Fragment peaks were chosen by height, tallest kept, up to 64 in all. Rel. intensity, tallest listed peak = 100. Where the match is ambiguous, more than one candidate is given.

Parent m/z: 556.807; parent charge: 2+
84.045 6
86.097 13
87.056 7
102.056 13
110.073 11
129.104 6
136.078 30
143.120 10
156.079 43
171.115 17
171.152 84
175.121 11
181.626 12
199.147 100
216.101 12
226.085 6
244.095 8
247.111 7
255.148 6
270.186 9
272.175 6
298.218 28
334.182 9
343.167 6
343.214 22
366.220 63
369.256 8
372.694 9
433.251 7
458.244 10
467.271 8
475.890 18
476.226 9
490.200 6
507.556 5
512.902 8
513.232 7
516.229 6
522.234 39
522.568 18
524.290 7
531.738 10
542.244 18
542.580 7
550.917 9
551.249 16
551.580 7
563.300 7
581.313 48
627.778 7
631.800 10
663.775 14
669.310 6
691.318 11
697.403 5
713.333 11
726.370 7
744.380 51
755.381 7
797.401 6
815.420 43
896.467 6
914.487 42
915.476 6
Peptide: VVVAYGGTPIH
Certainty: confident
Modified residues: none
Formula: C52H81N13O14
Monoisotopic mass: 1111.6026 Da
Explained intensity: 64%
Bonds covered: 8 of 10
Measured neutral mass: 1111.599 Da
Stretches of unproven order: P9-I10
Fragment matches: y1 156.079; y3 366.220; y4 467.271; y5 524.290; y6 581.313; y7 744.380; y7^2 372.694; y8 815.420; y9 914.487; b2 199.147; b3 298.218; b4 369.256; y6-H2O 563.300; y7-H2O 726.370; y8-H2O 797.401; y9-H2O 896.467; a2 171.152; internal VA-CO 143.120; internal VA 171.115; internal GGT 216.101; internal VVA 270.186; internal VAY 334.182; internal VVAY 433.251; Imm-L/I 86.097; Imm-H 110.073; Imm-Y 136.078

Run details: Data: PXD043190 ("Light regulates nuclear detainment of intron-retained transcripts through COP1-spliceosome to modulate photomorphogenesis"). In terms of species, the sample is from Arabidopsis thaliana. Sample details: genotype: DCS3 overexpression (HA tag); treatment: immunoprecipitation bait DCS3 (HA tag). The digest was prepared with trypsin. MS/MS on Orbitrap Fusion, fragmentation by HCD.